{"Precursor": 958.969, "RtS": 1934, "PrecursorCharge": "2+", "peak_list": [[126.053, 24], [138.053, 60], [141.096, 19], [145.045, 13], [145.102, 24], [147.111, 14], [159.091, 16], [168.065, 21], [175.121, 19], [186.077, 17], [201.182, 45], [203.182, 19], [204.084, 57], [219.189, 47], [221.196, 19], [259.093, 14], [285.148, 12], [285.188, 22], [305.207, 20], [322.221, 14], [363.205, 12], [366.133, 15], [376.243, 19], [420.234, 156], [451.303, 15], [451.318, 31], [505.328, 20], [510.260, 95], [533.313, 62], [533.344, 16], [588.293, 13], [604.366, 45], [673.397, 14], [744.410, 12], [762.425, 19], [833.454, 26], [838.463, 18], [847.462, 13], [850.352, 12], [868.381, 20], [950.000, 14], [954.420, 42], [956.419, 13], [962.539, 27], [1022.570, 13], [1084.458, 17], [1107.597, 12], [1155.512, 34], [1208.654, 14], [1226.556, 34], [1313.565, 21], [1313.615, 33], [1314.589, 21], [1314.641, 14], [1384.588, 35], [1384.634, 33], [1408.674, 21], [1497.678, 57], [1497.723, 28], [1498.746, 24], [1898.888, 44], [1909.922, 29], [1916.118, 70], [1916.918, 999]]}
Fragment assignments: 175.121 [y1 +R], 363.205 [y3 +ST], 510.260 [y4 +F], 868.381 [y7 +GWD], 1084.458 [y9 +ES], 1155.512 [y10 +A], 1226.556 [y11 +A], 1313.565 [y12 +S], 1384.634 [y13 +A], 1497.678 [y14 +I], 420.234 [b1 +(itraq8)-D], 533.313 [b2 +I], 604.366 [b3 +A], 762.425 [b5 +SA], 833.454 [b6 +A], 744.410 [b5-H2O], 505.328 [a2], 1916.918 [p], 159.091 [imm W]
Proposed peptides:
* (itraq8)-DIASAAESGWDFSTR	secure
Formula: C76[13C]7H125N22[15N]O29
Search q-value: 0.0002
Organism: Arachis hypogaea
Measured neutral mass: 1915.923 Da
Order not shown by the fragments: E7-S8, G9-D11, S13-T14

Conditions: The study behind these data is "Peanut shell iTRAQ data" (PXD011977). Organism(s): Arachis hypogaea. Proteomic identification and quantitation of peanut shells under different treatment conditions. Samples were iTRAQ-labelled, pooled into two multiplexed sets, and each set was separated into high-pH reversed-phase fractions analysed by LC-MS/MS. Experimental condition: run type: fraction series; material: shell; extract: high-pH reversed-phase peptide fraction; itraq channels: mixed treatment conditions. The protein sample was treated with trypsin for digestion. The measurements were made on TripleTOF 5600.